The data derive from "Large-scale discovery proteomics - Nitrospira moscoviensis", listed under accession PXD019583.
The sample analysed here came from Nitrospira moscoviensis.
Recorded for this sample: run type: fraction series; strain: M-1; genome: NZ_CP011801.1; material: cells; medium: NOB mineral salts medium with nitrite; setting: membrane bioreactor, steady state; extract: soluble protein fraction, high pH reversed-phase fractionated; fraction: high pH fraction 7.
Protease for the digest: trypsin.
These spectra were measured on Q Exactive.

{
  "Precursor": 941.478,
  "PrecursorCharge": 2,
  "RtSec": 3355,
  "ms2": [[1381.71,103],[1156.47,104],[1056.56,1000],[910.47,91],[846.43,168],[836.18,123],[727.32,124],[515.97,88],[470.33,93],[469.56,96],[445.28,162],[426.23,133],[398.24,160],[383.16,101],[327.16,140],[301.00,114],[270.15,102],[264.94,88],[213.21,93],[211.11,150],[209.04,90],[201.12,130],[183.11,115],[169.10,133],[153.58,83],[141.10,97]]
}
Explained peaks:
445.28,y4
846.43,y8
1056.56,y10
727.32,b8
211.11,b2-H2O
383.16,b4-H2O
201.12,a2
141.10,int(PA-CO)
169.10,int(PA)
270.15,int(PAT)
327.16,int(PATG)
426.23,int(PATGV)
Proposed peptide: EVGDPATGVPIGNTEANLK
How sure: possible